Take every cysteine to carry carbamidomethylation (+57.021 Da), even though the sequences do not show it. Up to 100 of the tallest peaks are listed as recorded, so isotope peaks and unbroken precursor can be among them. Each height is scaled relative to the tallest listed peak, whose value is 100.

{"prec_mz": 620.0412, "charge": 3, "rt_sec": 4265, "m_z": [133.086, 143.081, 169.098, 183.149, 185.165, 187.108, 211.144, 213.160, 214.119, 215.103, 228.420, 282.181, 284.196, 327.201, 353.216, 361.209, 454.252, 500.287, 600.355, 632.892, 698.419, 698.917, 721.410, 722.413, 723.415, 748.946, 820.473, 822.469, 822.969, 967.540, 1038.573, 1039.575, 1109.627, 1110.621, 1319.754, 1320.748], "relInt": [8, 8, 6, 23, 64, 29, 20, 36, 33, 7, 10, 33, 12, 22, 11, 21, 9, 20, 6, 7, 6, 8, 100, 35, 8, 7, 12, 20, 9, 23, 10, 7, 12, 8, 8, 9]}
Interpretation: LVAAALPLAAFVPAVAHAR - very high, 99%
Formula: C88H144N24O20
Error: +1.6 ppm
Share of listed intensity explained: 82%
Bond coverage: 9 of 18
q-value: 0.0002
Protein: Thiol-disulfide isomerase and thioredoxin (CCNA_00220, A0A0H3C425)
Organism: Caulobacter vibrioides
Measured neutral mass: 1857.102 Da
Order not shown by the fragments: L1-V2, A4-L6, P7-L8, P13-V15, A16-R19
Peak annotations: 143.08 = AA internal, 169.10 = PA internal, 183.15 = LP-CO internal, 185.17 = a2, 211.14 = LP internal, 213.16 = b2, 214.12 = AAA internal, 282.18 = ALP internal, 284.20 = b3, 327.20 = AAAL internal, 353.22 = AALP internal, 361.21 = y7++, 454.25 = y4, 500.29 = PLAAF internal, 721.41 = y7, 722.41 = y7 13C, 723.42 = y7 13C2, 820.47 = y8, 967.54 = y9, 1038.57 = y10, 1039.58 = y10 13C, 1109.63 = y11, 1110.62 = y11 13C, 1319.75 = y13, 1320.75 = y13 13C

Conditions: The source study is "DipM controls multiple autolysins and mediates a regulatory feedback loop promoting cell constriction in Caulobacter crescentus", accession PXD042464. Sample organism: Caulobacter vibrioides. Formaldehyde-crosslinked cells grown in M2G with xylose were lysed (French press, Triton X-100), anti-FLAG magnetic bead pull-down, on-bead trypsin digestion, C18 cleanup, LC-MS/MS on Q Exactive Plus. Experimental condition: strain: NA1000 derivative; material: cells; extract: anti-FLAG co-immunoprecipitation after formaldehyde crosslinking. Digestion of the proteins employed trypsin. Acquisition: HCD on Q Exactive Plus.